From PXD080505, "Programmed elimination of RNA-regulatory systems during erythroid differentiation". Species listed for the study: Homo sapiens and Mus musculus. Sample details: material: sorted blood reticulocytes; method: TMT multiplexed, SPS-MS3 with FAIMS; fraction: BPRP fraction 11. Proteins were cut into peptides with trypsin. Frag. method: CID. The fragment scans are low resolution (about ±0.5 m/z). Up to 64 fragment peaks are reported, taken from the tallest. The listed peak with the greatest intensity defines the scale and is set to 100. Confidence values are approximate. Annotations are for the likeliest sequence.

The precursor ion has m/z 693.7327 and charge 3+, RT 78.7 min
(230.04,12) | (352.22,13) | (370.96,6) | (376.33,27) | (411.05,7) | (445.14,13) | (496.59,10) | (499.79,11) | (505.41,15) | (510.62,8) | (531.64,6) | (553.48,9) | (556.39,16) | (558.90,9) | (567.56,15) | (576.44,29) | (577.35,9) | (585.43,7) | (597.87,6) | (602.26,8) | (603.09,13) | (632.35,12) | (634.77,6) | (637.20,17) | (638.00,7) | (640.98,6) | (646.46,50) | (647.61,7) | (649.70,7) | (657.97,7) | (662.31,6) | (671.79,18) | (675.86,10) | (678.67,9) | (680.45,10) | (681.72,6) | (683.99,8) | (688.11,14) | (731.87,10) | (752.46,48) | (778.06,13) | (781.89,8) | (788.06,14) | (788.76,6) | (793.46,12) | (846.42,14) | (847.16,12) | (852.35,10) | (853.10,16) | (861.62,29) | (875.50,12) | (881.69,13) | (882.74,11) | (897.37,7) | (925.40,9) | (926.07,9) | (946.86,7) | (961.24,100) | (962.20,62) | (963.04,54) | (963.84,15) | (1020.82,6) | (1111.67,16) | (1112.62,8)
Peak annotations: no assignments
Matches: no confident match
Neutral mass: 2078.176 Da